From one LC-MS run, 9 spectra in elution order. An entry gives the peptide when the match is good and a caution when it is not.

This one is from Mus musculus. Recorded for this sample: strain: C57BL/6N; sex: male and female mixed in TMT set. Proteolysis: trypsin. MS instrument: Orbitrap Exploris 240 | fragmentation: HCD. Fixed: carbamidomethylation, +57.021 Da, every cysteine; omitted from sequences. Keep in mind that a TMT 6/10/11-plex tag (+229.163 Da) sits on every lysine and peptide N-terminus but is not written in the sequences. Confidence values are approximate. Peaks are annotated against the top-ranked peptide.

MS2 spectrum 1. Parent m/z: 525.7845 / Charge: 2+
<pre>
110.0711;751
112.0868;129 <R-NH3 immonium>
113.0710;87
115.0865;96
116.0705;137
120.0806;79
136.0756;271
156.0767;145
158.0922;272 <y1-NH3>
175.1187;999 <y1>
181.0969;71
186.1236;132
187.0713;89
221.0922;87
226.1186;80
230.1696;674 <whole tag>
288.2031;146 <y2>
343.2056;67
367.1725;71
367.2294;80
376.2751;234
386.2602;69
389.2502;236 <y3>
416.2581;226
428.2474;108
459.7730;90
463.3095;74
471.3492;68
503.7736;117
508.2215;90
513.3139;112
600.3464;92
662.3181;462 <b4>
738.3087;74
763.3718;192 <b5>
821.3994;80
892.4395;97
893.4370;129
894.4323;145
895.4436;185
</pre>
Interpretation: TSEDTIR
ID confidence: 90%
Formula: C40[13C]4H76N11[15N]O17

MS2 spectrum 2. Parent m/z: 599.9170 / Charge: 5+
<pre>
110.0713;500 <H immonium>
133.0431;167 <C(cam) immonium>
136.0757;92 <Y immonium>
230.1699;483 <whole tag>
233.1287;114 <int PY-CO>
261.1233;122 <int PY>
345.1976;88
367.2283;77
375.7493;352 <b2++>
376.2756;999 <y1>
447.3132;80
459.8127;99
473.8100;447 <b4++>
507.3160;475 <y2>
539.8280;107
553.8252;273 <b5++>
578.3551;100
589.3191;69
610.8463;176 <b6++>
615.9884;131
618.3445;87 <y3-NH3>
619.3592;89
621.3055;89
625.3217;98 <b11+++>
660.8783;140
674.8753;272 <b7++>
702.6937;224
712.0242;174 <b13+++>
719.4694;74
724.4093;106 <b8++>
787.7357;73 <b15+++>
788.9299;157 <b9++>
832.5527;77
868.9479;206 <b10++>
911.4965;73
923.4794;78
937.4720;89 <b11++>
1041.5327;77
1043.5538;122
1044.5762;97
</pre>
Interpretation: YKPVCNQVECHPYLNQMK
ID confidence: 99%
Formula: C124[13C]12H214N31[15N]3O35S3

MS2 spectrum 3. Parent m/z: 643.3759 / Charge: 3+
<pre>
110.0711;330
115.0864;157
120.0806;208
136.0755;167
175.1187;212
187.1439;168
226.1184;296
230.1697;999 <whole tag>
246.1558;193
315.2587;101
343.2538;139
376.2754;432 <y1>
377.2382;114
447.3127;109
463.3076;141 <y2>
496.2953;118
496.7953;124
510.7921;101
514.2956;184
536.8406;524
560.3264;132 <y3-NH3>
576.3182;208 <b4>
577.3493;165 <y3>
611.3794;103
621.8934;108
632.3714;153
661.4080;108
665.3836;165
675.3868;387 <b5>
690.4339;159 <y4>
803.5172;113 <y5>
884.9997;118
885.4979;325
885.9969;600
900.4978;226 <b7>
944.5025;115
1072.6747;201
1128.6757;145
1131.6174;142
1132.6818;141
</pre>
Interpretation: TSGTVPQPQLLNSK
ID confidence: 90%
Formula: C79[13C]8H148N20[15N]2O26

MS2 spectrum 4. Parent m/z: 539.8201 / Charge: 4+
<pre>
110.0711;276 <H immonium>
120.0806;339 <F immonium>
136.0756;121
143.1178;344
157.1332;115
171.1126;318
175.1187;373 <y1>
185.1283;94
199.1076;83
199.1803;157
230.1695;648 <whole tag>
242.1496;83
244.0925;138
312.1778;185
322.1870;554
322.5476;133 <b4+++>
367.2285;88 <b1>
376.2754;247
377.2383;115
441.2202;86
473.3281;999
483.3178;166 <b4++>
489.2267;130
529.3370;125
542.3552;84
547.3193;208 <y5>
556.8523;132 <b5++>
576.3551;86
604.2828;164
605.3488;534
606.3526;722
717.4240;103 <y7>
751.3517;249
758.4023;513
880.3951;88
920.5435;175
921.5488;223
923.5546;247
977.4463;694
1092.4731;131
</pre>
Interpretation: HLQKFPTEGLSSVVR
ID confidence: 90%
Formula: C92[13C]8H164N24[15N]2O26

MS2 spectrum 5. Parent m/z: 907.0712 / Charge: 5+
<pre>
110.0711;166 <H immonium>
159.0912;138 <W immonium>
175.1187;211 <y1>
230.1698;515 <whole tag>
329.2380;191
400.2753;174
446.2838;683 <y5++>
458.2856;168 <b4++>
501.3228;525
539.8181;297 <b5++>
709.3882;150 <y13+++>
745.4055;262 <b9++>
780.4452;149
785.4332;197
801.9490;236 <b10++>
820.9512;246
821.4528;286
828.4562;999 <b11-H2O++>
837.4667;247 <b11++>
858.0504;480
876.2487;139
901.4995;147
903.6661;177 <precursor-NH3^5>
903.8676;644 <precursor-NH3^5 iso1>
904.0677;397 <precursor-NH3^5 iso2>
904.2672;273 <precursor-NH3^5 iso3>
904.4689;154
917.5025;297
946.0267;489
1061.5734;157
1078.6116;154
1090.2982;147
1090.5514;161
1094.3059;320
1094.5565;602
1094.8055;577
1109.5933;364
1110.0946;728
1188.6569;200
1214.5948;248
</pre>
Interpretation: EAQKYPNAELAWCQEEHKNQGYYDYVKPR
ID confidence: 90%
Formula: C193[13C]16H312N48[15N]4O58S

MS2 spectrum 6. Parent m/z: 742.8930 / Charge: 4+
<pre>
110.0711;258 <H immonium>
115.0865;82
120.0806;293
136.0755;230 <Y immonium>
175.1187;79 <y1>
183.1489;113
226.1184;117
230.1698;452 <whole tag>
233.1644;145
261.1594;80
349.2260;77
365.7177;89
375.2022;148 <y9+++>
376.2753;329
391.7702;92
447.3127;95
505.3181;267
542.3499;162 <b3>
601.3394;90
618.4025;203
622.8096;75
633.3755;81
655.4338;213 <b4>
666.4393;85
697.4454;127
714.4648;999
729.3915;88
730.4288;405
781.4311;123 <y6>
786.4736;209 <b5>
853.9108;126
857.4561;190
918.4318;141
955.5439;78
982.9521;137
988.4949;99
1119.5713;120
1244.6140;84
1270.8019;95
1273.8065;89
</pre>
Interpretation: AIQIMYQNLQQDGLENVHLEQVR
ID confidence: 90%
Formula: C126[13C]4H211N36[15N]O40S

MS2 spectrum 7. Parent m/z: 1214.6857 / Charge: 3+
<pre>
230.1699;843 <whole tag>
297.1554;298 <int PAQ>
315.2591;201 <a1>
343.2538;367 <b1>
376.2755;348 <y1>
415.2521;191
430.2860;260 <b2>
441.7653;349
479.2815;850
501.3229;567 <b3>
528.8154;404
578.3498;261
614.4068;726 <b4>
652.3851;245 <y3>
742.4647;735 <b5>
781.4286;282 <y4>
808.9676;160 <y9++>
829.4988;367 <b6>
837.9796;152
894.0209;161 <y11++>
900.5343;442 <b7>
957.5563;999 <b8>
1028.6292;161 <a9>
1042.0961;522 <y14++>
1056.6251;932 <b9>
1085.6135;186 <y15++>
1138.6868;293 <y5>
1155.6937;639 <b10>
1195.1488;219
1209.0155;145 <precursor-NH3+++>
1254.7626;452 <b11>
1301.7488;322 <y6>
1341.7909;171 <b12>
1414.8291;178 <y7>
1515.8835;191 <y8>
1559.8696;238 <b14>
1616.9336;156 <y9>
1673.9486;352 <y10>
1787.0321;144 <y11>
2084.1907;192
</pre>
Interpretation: ISALQSAGVVVSMSPAQLGTTIYKEFEK
ID confidence: 99%
Formula: C156[13C]12H276N35[15N]3O48S

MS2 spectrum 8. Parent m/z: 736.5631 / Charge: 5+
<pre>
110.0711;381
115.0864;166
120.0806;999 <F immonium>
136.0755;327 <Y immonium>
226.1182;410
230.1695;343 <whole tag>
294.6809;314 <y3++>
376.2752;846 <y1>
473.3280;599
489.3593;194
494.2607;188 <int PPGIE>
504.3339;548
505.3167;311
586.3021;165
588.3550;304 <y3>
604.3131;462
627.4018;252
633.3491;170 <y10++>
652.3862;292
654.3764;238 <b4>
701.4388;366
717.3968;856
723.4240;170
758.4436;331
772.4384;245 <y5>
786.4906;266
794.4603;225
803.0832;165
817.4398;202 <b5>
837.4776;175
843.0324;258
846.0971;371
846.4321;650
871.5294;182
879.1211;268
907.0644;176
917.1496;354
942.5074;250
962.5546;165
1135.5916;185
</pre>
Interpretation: NPVNYFAEVEQMAFDPSNMPPGIEPSPDK
ID confidence: 60%

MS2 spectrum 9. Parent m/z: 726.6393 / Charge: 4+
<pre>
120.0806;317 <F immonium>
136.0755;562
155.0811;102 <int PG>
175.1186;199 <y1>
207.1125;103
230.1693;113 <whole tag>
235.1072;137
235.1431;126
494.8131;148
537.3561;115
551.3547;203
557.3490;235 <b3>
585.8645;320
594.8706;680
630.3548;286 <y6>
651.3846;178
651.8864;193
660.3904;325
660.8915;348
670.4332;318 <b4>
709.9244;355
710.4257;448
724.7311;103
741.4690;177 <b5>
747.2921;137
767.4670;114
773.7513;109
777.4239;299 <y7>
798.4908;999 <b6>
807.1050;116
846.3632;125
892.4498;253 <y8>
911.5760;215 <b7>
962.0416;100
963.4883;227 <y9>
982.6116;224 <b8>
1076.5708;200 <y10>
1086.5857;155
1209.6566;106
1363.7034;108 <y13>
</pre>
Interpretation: VVELAGLAPGPFCGMVLADFGAEVVR
ID confidence: 99%
Formula: C129[13C]4H212N31[15N]O36S2